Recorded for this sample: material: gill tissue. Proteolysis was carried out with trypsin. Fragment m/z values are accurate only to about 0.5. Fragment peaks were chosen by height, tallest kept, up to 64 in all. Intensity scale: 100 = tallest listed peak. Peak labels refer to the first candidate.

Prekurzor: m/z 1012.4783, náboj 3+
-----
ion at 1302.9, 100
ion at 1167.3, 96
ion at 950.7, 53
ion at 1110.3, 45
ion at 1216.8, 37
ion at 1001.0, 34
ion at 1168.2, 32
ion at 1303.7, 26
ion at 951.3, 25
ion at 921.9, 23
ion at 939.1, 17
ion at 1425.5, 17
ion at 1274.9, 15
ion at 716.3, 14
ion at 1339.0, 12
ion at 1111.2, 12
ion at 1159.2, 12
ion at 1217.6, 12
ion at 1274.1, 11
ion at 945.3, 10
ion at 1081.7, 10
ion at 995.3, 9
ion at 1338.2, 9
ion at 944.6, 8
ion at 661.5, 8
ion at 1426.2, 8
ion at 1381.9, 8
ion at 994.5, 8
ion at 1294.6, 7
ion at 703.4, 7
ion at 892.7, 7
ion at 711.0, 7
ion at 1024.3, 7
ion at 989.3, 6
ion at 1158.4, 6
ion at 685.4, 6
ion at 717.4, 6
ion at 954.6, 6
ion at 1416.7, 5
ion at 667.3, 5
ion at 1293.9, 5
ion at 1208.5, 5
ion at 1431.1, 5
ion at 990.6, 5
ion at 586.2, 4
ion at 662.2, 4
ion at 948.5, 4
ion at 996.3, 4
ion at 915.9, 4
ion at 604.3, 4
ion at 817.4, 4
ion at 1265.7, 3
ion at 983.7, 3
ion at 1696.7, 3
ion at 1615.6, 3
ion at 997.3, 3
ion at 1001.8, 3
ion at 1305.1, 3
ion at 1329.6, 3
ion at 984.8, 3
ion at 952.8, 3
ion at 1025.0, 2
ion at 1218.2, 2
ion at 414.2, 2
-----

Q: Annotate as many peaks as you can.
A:
* 1302.9 = y25++
* 1167.3 = y22++
* 950.7 = y28+++
* 1110.3 = y21++
* 1216.8 = y23++
* 921.9 = b20++
* 939.1 = y17++
* 1425.5 = y28++
* 716.3 = y6+
* 1159.2 = b13+
* 1274.1 = y24++
* 1081.7 = y20++
* 995.3 = y18++
* 1338.2 = y26++
* 944.6 = y28-H2O+++ or y28-NH3+++
* 661.5 = y12++
* 1381.9 = y27++
* 994.5 = b21-H2O++
* 703.4 = b8+
* 989.3 = b11+
* 717.4 = y6+ isotope
* 586.2 = b7-H2O+
* 604.3 = b7+
* 1696.7 = b18-H2O+
* 1615.6 = b17+
* 414.2 = b5-H2O+

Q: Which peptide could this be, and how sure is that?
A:
1) SVSSAGDVNGDGLDDLIVGAYQADPDNKDK (99%)